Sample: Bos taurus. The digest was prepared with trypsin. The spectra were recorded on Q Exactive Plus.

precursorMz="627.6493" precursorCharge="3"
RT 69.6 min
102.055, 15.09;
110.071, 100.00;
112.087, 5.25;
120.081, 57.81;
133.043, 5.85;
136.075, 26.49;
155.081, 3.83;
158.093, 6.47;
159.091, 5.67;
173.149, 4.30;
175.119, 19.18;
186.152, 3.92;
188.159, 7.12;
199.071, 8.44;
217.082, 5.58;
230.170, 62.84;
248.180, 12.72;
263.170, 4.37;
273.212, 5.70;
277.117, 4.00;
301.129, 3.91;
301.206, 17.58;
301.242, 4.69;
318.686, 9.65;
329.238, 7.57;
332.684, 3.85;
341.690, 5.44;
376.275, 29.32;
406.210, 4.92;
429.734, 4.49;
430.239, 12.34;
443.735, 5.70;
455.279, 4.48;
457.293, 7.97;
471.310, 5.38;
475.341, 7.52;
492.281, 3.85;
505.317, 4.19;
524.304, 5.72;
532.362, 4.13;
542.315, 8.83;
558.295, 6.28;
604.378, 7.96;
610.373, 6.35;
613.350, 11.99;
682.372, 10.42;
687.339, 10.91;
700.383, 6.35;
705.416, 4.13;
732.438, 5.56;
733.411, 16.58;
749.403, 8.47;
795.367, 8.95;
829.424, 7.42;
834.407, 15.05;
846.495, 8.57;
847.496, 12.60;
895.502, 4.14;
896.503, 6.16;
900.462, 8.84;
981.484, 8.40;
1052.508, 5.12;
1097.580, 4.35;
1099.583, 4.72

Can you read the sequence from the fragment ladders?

Precursor (3+) at m/z 627.6493: neutral mass 1879.926 Da.

Stepping through the y ions from the C-terminus, beginning from water plus a proton (19.018):
y1 175.119: +156.101 = R
y? 430.239: +255.120 = a gap, left open
y? 558.295: +128.056 = Q
y? 687.339: +129.044 = E
y? 834.407: +147.068 = F
y? 981.484: +147.077 = F
y? 1052.508: +71.024 = A
From the last y ion to the intact peptide (MH+): 828.43 = a gap, left open

b series, reading in from the N-terminus, initial value a proton (1.007):
b1 301.206: +300.199 = A with the terminal +229.16
b3 455.279: +154.073 = a mass that would fit G + P
b4 542.315: +87.036 = S
b5 613.350: +71.035 = A
b6 700.383: +87.033 = S
b7 829.424: +129.041 = E
b8 900.462: +71.038 = A

These steps get as far as [TMT6plex]-A{154.073}SASEAFFEQ{255.120}R, leaving the gaps open.

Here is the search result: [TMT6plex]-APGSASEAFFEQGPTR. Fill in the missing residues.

PG accounts for the 154.073 gap (calc. 154.074).
GPT accounts for the 255.120 gap (calc. 255.122).
The peptide's calculated mass is 1879.927 Da.

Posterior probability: 99%
Ion assignments:
175.12: y1
430.24: y4
558.30: y5
687.34: y6
834.41: y7
981.48: y8
1052.51: y9
301.21: b1
455.28: b3
542.32: b4
613.35: b5
700.38: b6
829.42: b7
900.46: b8
158.09: y1-NH3
524.30: b4-H2O
682.37: b6-H2O
273.21: a1
102.06: immonium E
112.09: immonium R-NH3
120.08: immonium F
230.17: whole tag